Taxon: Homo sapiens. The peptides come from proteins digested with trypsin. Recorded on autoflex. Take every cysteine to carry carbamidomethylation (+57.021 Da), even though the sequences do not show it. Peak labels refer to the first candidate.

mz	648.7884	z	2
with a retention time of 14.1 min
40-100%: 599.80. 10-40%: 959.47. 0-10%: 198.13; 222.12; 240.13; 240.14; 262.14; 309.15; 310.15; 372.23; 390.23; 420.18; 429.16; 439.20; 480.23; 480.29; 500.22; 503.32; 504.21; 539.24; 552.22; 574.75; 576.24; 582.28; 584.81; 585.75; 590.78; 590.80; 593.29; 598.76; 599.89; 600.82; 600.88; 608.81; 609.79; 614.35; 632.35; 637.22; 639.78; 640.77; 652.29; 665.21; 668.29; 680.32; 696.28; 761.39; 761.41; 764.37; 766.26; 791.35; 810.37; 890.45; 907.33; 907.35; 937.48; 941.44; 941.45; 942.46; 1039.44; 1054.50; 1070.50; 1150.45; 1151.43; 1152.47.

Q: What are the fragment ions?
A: 262.14 y2+ +DK, 390.23 y3+ +K, 503.32 y4+ +L, 632.35 y5+ +E, 761.41 y6+ +E, 890.45 y7+ +E, 240.14 b2+ +(pyro)-QK, 665.21 b5+ +S(ph)EE, 907.35 b7+ +EL, 1150.45 b9+ +KD, 372.23 y3-H2O+, 614.35 y5-H2O+, 959.47 y8-H3PO4+, 1039.44 y8-H2O+, 480.23 y8-H3PO4++, 222.12 b2-H2O+, 309.15 b3-H3PO4+, 696.28 b6-H3PO4+, 937.48 b8-H3PO4+, 637.22 a5+, 599.80 parent-H3PO4++, 639.78 parent-H2O++

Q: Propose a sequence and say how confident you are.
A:
  (pyro)-QKS(ph)EEELKDK: 99%

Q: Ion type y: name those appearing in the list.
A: y2, y3, y4, y5, y6 and y7.

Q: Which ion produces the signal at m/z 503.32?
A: m/z 503.32 is labelled y4+, which refers to the last 4 residues (LKDK), charge 1+.